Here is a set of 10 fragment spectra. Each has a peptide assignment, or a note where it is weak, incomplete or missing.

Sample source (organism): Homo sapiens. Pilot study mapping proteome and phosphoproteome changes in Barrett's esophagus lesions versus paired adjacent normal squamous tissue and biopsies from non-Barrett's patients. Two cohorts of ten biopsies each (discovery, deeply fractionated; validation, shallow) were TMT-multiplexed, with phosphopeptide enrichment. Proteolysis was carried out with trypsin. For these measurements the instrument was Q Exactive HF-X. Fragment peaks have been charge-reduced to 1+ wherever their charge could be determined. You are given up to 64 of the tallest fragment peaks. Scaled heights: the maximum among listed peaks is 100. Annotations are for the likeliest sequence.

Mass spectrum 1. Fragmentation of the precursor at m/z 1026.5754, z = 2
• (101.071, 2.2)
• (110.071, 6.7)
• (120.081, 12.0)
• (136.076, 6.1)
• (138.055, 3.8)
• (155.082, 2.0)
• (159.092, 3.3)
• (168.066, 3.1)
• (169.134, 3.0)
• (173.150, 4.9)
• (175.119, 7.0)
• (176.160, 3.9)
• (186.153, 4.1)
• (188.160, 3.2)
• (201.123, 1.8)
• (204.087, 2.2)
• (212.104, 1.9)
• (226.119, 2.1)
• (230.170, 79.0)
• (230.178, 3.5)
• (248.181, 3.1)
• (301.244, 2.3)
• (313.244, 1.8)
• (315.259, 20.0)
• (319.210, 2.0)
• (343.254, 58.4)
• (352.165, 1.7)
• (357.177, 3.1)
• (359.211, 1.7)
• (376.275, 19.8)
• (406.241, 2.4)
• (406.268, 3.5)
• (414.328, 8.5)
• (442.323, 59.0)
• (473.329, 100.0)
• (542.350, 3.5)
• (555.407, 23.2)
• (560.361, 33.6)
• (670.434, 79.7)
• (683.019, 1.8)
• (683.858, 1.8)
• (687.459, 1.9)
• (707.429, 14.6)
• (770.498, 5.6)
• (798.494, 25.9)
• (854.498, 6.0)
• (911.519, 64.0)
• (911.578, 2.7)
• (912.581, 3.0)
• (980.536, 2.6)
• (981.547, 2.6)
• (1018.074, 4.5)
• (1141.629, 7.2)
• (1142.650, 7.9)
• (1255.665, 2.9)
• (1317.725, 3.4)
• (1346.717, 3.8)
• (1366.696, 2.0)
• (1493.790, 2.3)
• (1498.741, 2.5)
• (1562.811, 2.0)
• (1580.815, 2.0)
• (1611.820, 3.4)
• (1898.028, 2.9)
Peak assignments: y1 +K[TMT6plex] = 376.275, y2 +P = 473.329, y3 +S = 560.361, y4 +F = 707.429, y5 +F = 854.498, y6 +G = 911.519, b1 +[TMT6plex]-L = 343.254, b2 +V = 442.323, b3 +I = 555.407, b4 +D = 670.434, b5 +Q = 798.494, b6 +I = 911.578, b8 +DN[Deamidated] = 1141.629, y3-H2O = 542.350, a1 = 315.259, a2 = 414.328, a5 = 770.498, internal GFF = 352.165, internal IDQ = 357.177, imm(Q) = 101.071, imm(F) = 120.081, cleaved tag = 230.170, b6+i = 912.581
Best hit: [TMT6plex]-LVIDQIDN[Deamidated]GFFSPK[TMT6plex]
Estimated probability: 0.99
Modified residues: a TMT 6/10/11-plex tag on the N-terminus, deamidation on N8 and a TMT 6/10/11-plex tag on K14
Mass error: +0.9 ppm
Bonds covered: 12 of 13
From protein: Glycogen phosphorylase, liver form (PYGL, P06737)

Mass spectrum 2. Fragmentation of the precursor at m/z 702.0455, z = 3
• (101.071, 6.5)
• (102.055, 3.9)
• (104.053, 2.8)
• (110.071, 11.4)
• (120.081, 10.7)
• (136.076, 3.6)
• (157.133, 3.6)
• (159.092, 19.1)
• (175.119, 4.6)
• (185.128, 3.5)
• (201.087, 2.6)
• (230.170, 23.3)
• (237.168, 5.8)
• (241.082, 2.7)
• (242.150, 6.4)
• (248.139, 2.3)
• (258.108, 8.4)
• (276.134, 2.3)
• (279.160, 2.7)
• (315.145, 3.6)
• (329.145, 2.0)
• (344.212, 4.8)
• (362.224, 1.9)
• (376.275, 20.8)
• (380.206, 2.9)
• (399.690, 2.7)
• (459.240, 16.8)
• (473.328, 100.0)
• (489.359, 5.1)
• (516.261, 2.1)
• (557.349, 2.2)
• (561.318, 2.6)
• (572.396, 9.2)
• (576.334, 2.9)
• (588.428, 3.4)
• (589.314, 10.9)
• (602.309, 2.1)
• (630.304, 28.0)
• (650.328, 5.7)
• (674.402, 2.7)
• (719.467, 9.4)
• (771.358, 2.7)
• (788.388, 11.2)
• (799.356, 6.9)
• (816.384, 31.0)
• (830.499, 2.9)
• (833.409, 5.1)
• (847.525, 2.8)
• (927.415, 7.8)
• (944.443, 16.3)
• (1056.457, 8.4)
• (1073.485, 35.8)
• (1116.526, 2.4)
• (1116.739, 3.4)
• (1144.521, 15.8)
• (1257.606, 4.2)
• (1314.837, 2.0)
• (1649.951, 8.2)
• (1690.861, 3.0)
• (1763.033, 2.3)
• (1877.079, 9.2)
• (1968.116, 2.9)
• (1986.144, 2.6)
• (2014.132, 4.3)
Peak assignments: y1 +K[TMT6plex] = 376.275, y2 +P = 473.328, y2^2 = 237.168, y3 +V = 572.396, y4 +F = 719.467, y5 +Q = 847.525, b1 +[TMT6plex]-N = 344.212, b2 +N[Deamidated] = 459.240, b3 +G = 516.261, b4 +N = 630.304, b5 +W = 816.384, b6 +Q = 944.443, b7 +E = 1073.485, b8 +A = 1144.521, b9 +L = 1257.606, y5-NH3 = 830.499, b5-NH3 = 799.356, b6-NH3 = 927.415, b7-NH3 = 1056.457, a4 = 602.309, a5 = 788.388, a8 = 1116.526, internal AL-CO = 157.133, internal AL = 185.128, internal EA = 201.087, internal LQ = 242.150, internal QF-CO = 248.139, internal QE = 258.108, internal QF = 276.134, internal WQ = 315.145, internal QEA = 329.145, imm(Q) = 101.071, imm(E) = 102.055, imm(F) = 120.081, imm(W) = 159.092, cleaved tag = 230.170
Best hit: [TMT6plex]-NN[Deamidated]GNWQEALQFVPK[TMT6plex]
Estimated probability: 0.99
Modified residues: a TMT 6/10/11-plex tag on the N-terminus, deamidation on N2 and a TMT 6/10/11-plex tag on K14
Mass error: -0.4 ppm
Bonds covered: 13 of 13
From protein: tRNA methyltransferase 10 homolog C (TRMT10C, Q7L0Y3)

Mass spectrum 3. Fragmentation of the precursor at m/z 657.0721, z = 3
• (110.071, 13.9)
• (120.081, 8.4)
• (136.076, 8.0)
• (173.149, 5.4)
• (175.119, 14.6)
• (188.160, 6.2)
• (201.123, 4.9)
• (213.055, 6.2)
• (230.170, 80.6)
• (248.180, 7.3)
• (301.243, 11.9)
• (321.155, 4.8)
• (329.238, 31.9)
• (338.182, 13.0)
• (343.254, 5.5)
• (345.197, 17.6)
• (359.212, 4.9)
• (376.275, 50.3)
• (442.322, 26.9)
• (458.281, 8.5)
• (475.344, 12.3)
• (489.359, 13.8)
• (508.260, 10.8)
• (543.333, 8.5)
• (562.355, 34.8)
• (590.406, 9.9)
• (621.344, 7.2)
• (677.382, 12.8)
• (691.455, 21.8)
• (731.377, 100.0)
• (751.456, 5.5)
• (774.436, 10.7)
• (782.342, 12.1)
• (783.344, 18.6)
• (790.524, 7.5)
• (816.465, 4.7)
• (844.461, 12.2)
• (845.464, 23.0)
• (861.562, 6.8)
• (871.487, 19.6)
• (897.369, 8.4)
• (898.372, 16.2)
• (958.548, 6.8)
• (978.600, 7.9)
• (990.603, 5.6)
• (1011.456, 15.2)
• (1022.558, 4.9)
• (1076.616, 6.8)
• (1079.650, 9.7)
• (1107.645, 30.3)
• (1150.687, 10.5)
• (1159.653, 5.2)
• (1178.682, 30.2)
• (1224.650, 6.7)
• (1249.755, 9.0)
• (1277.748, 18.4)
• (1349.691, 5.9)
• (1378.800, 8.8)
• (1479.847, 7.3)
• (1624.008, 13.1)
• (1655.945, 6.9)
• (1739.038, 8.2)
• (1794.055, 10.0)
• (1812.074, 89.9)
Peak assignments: y1 +K[TMT6plex] = 376.275, y2 +L = 489.359, y3 +T = 590.406, y4 +T = 691.455, y5 +V = 790.524, y6 +A = 861.562, y7 +E = 990.603, y10 +YLK[TMT6plex] = 1624.008, b1 +[TMT6plex]-D = 345.197, b2 +Y = 508.260, b3 +L = 621.344, b4 +K[TMT6plex] = 978.600, b5 +E = 1107.645, b6 +A = 1178.682, b7 +V = 1277.748, b8 +T = 1378.800, b9 +T = 1479.847, a5 = 1079.650, a6 = 1150.687, a7 = 1249.755, imm(Y) = 136.076, cleaved tag = 230.170
Best hit: [TMT6plex]-DYLK[TMT6plex]EAVTTLK[TMT6plex] isolated at M+1
Estimated probability: 0.99
Modified residues: a TMT 6/10/11-plex tag on the N-terminus, a TMT 6/10/11-plex tag on K4 and a TMT 6/10/11-plex tag on K11
Bonds covered: 10 of 10
From protein: Leucine-rich PPR motif-containing protein, mitochondrial (LRPPRC, P42704)

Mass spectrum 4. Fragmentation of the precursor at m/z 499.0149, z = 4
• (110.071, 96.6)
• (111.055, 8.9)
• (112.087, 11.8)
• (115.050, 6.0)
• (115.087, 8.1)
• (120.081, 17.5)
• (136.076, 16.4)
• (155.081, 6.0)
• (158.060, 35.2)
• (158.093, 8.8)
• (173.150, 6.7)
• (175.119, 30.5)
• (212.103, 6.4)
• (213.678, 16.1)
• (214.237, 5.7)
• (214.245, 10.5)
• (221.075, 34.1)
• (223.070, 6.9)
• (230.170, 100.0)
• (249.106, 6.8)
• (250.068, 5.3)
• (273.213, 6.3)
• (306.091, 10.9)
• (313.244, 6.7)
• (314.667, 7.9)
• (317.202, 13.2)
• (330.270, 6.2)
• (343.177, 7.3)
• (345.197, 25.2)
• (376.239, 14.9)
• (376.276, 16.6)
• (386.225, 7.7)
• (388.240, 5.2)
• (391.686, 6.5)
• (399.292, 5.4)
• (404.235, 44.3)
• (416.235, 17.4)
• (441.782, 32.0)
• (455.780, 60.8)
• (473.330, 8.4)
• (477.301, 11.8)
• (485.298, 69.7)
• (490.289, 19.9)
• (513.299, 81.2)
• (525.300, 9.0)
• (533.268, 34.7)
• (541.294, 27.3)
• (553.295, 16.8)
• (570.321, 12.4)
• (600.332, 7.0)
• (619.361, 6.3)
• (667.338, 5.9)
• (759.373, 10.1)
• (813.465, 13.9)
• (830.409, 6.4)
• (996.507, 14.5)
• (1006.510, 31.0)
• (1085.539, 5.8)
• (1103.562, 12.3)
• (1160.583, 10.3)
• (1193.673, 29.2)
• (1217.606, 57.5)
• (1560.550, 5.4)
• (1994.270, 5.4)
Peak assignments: y1 +K[TMT6plex] = 376.276, y3 +NE = 619.361, y6 +GC[Carbamidomethyl]K[TMT6plex] = 1193.673, b1 +[TMT6plex]-S = 317.202, b2 +S = 404.235, b3 +H = 541.294, b4^2 +S = 314.667, b5^2 +G = 343.177, y11-NH3^2 = 830.409, b2-H2O = 386.225, b5-H2O = 667.338, b6-H2O^2 = 391.686, a2 = 376.239, a3 = 513.299, imm(H) = 110.071, cleaved tag = 230.170
Best hit: [TMT6plex]-SSHSGN[Deamidated]GC[Carbamidomethyl]K[TMT6plex]NEK[TMT6plex]
Estimated probability: 0.98
Modified residues: a TMT 6/10/11-plex tag on the N-terminus, deamidation on N6, carbamidomethylation on C8, a TMT 6/10/11-plex tag on K9 and a TMT 6/10/11-plex tag on K12
Mass error: +0.1 ppm
Bonds covered: 8 of 11
From protein: Lathosterol oxidase (SC5D, O75845)

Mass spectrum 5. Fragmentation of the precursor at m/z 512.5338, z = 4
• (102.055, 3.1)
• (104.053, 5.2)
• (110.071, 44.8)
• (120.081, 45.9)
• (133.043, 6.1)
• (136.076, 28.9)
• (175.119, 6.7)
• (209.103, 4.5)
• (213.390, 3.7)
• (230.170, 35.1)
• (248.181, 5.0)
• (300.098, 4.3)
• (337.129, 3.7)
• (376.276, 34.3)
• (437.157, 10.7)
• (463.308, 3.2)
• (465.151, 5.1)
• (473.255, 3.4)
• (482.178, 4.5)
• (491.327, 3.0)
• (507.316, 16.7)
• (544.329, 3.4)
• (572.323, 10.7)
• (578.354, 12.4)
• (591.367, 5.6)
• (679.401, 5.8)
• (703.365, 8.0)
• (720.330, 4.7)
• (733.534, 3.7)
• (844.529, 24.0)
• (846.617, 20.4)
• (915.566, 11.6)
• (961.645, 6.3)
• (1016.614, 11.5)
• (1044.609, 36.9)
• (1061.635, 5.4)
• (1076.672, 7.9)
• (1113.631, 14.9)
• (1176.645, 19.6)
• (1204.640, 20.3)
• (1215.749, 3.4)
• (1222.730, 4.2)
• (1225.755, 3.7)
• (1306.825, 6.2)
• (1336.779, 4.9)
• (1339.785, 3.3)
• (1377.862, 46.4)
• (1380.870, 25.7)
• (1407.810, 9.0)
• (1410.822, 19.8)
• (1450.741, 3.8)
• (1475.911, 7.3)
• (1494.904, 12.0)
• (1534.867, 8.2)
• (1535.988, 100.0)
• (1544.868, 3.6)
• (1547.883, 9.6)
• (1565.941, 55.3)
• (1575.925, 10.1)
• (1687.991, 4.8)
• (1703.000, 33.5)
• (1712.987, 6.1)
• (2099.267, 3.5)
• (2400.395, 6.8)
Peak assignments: y1 +K[TMT6plex] = 376.276, y2 +M = 507.316, y3 +A = 578.354, y4 +T = 679.401, b4 = 844.529, b5 +A = 915.566, b6 +E = 1044.609, b7 +C[Carbamidomethyl] = 1204.640, b9-H2O = 1450.741, a6 = 1016.614, a7 = 1176.645, internal K[TMT6plex]AD = 544.329, imm(E) = 102.055, imm(M) = 104.053, imm(C(cam)) = 133.043, imm(Y) = 136.076, cleaved tag = 230.170
Best hit: [TMT6plex]-AK[TMT6plex]ADAEC[Carbamidomethyl]YTAMK[TMT6plex] isolated at M+1
Estimated probability: 0.90
Modified residues: a TMT 6/10/11-plex tag on the N-terminus, a TMT 6/10/11-plex tag on K2, carbamidomethylation on C7 and a TMT 6/10/11-plex tag on K12
Bonds covered: 8 of 11
From protein: Erlin-2 (ERLIN2, O94905)

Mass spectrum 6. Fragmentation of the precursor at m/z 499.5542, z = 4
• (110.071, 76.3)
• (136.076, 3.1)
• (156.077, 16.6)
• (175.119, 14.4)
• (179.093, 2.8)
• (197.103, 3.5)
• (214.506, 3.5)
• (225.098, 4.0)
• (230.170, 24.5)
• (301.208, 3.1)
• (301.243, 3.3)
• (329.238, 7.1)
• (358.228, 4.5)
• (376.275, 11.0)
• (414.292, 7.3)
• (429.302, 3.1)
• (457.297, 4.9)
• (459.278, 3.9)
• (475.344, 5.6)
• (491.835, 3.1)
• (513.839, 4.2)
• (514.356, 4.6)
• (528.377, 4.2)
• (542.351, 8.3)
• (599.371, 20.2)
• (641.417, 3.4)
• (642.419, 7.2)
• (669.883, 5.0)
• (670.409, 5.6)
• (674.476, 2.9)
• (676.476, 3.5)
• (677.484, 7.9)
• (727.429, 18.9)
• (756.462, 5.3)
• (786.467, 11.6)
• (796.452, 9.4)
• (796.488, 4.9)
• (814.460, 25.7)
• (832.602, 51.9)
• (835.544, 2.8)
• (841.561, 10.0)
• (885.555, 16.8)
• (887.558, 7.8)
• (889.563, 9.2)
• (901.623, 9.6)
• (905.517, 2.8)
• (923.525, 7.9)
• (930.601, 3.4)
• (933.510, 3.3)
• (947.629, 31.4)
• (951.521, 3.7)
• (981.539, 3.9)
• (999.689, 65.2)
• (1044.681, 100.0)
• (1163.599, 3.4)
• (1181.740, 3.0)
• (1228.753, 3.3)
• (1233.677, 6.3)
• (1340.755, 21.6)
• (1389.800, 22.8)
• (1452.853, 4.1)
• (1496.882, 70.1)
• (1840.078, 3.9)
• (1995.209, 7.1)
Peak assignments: y1 +K[TMT6plex] = 376.275, y2 +V = 475.344, y3 +K[TMT6plex] = 832.602, y4 +N[Deamidated] = 947.629, y5 +P = 1044.681, y6 +H = 1181.740, b1 +[TMT6plex]-V = 329.238, b3 +NV = 542.351, b4 +G = 599.371, b5 +A = 670.409, b6 +G = 727.429, b7 +S = 814.460, b8 +H = 951.521, b10 +PN[Deamidated] = 1163.599, y4-NH3 = 930.601, b7-H2O = 796.452, b8-H2O = 933.510, a1 = 301.243, a3 = 514.356, a7 = 786.467, a8 = 923.525, internal SH-CO = 197.103, internal SH = 225.098, imm(H) = 110.071, cleaved tag = 230.170
Best hit: [TMT6plex]-VNVGAGSHPN[Deamidated]K[TMT6plex]VK[TMT6plex]
Estimated probability: 0.99
Modified residues: a TMT 6/10/11-plex tag on the N-terminus, deamidation on N10, a TMT 6/10/11-plex tag on K11 and a TMT 6/10/11-plex tag on K13
Mass error: -0.2 ppm
Bonds covered: 11 of 12
From protein: Filamin-A (FLNA, P21333)

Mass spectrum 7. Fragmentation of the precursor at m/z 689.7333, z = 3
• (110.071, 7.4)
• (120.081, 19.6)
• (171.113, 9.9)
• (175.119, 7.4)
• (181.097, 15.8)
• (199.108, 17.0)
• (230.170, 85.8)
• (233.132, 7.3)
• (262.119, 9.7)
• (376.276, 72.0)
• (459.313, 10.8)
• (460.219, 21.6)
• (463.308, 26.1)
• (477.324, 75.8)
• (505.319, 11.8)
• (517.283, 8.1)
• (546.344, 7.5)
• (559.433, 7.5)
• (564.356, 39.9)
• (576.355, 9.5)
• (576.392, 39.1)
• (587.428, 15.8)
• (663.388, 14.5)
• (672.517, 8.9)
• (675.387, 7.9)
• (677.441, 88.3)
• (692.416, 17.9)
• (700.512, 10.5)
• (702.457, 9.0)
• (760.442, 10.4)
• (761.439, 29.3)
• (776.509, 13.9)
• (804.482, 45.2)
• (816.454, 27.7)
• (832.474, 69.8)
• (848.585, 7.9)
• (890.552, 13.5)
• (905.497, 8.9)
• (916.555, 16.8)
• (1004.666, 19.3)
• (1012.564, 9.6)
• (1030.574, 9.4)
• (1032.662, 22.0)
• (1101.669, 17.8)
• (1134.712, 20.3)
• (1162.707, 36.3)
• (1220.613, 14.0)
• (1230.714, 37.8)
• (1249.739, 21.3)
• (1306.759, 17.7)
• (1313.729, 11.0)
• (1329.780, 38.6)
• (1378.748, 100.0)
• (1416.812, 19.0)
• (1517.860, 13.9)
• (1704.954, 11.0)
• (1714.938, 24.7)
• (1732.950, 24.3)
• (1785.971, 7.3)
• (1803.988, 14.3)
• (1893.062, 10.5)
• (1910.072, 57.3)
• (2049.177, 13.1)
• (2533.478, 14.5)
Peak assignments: y1 +K[TMT6plex] = 376.276, y2 +T = 477.324, y3 +V = 576.392, y4 +T = 677.441, y5 +V = 776.509, y6 +N = 890.552, y10 = 1306.759, b2 +TK[TMT6plex] = 459.313, b3 +S = 546.344, b6 +TGG = 761.439, b7 +A = 832.474, b9 +PT = 1030.574, b9-H2O = 1012.564, a7 = 804.482, internal PTFN = 460.219, imm(F) = 120.081, cleaved tag = 230.170
Best hit: TK[TMT6plex]STGGAPTFNVTVTK[TMT6plex]
Estimated probability: 0.99
Modified residues: a TMT 6/10/11-plex tag on K2 and a TMT 6/10/11-plex tag on K16
Mass error: +0.2 ppm
Bonds covered: 11 of 15
From protein: Profilin-1 (PFN1, P07737)

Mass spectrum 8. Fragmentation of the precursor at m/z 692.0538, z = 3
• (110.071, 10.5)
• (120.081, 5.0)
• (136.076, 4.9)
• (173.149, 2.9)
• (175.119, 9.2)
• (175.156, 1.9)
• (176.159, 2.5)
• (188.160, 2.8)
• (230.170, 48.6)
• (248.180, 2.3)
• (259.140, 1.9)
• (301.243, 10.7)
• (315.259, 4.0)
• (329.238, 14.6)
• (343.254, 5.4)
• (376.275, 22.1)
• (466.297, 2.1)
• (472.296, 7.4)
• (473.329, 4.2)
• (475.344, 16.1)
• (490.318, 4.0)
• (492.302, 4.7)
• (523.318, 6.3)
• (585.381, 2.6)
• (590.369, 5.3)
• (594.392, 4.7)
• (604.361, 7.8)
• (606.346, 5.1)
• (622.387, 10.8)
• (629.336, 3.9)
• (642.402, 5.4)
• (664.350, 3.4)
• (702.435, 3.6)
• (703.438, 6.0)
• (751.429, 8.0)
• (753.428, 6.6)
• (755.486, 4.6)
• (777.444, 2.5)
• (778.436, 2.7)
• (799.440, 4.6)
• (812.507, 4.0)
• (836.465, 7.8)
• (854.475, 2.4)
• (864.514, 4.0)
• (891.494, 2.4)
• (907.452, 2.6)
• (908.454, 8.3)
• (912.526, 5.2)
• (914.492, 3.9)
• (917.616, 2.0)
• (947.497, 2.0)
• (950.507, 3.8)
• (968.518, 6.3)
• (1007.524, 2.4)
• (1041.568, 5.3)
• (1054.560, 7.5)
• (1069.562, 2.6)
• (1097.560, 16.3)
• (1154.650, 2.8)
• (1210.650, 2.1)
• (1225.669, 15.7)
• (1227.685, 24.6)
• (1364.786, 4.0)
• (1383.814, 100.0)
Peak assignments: y1 +K[TMT6plex] = 376.275, y2 +N = 490.318, y3 +N = 604.361, y4 +F = 751.429, y5 +I = 864.514, b1 +[TMT6plex]-V = 329.238, b2 +H = 466.297, b3 +G = 523.318, b4 +V = 622.387, b5 +M = 753.428, b6 +T = 854.475, b7 +N = 968.518, b8 +E = 1097.560, b9 +I = 1210.650, b6-H2O = 836.465, b7-H2O = 950.507, a1 = 301.243, a4 = 594.392, a8 = 1069.562, imm(H) = 110.071, imm(F) = 120.081, cleaved tag = 230.170
Best hit: [TMT6plex]-VHGVMTNEIIFNNK[TMT6plex]
Estimated probability: 0.99
Modified residues: a TMT 6/10/11-plex tag on the N-terminus and a TMT 6/10/11-plex tag on K14
Mass error: -2.5 ppm
Bonds covered: 13 of 13
From protein: Mucin-5AC (MUC5AC, P98088)

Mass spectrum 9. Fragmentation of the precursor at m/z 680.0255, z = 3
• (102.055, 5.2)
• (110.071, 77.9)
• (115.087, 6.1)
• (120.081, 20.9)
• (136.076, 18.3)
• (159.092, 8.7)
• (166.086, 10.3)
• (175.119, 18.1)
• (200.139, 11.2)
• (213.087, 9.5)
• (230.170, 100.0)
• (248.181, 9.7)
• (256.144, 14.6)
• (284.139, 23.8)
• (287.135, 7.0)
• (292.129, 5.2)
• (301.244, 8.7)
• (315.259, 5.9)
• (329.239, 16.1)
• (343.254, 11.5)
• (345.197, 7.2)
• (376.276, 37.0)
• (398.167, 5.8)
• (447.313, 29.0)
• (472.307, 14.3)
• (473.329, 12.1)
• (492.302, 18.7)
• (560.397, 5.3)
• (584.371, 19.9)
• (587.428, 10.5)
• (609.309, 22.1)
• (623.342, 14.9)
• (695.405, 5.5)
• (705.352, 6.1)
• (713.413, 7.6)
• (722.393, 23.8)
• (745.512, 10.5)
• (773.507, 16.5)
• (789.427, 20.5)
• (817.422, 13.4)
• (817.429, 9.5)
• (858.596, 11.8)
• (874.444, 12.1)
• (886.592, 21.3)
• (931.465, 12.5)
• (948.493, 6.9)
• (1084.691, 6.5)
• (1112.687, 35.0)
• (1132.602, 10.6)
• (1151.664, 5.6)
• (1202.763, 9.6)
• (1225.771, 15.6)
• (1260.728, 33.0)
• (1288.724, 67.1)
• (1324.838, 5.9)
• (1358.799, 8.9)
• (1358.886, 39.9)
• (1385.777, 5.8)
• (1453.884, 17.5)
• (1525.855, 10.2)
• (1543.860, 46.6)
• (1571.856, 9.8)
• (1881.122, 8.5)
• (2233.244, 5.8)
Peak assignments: y1 +F = 166.086, b1 +[TMT6plex]-V = 329.239, b2 +Y = 492.302, b3 +M = 623.342, b5 +GH = 817.422, b6 +G = 874.444, b7 +G = 931.465, b8 +K[TMT6plex] = 1288.724, b9 +P = 1385.777, b10 +W = 1571.856, a1 = 301.244, a5 = 789.427, a8 = 1260.728, a10 = 1543.860, internal GGK[TMT6plex] = 472.307, imm(H) = 110.071, imm(F) = 120.081, imm(Y) = 136.076, imm(W) = 159.092, cleaved tag = 230.170
Best hit: [TMT6plex]-VYMGHGGK[TMT6plex]PWVSDF
Estimated probability: 0.99
Modified residues: a TMT 6/10/11-plex tag on the N-terminus and a TMT 6/10/11-plex tag on K8
Mass error: -0.1 ppm
Bonds covered: 10 of 13
From protein: Cytosolic non-specific dipeptidase (CNDP2, Q96KP4)

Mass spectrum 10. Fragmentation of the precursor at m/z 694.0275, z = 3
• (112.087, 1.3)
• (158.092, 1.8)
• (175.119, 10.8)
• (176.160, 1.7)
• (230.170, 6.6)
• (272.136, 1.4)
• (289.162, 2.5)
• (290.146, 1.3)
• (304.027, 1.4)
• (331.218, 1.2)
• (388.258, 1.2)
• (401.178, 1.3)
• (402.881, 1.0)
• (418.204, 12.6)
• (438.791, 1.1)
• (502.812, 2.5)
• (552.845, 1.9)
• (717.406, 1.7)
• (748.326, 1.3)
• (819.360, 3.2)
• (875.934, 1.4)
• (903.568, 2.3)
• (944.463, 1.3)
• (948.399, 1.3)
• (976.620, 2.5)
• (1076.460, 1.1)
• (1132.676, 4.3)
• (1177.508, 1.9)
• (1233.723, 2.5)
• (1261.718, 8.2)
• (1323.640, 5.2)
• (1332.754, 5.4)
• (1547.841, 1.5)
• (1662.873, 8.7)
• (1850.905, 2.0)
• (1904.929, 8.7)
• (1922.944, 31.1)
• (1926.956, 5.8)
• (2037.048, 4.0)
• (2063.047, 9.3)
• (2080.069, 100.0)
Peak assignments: y1 +R = 175.119, y2 +N = 289.162, y3 +Q[Deamidated] = 418.204, y6 +TND = 748.326, y7 +A = 819.360, y8 +E = 948.399, y9 +Q = 1076.460, y10 +T = 1177.508, b1 +[TMT6plex]-T = 331.218, b3^2 +SK[TMT6plex] = 388.258, b4 +Q = 903.568, b5^2 +T = 502.812, b6 +Q = 1132.676, b7 +E = 1261.718, b8 +A = 1332.754, b9^2 +T = 717.406, b10 +N = 1547.841, b11 +D = 1662.873, y1-NH3 = 158.092, y2-NH3 = 272.136, y3-NH3 = 401.178, a7 = 1233.723, precursor = 2080.069, imm(R-NH3) = 112.087, cleaved tag = 230.170
Best hit: [TMT6plex]-TSK[TMT6plex]QTQEATNDQ[Deamidated]NR
Estimated probability: 0.50
Close rivals: [TMT6plex]-TSK[TMT6plex]QTQEATNDQN[Deamidated]R 0.45
The site of the modification is ambiguous.
From protein: Cornulin (CRNN, Q9UBG3)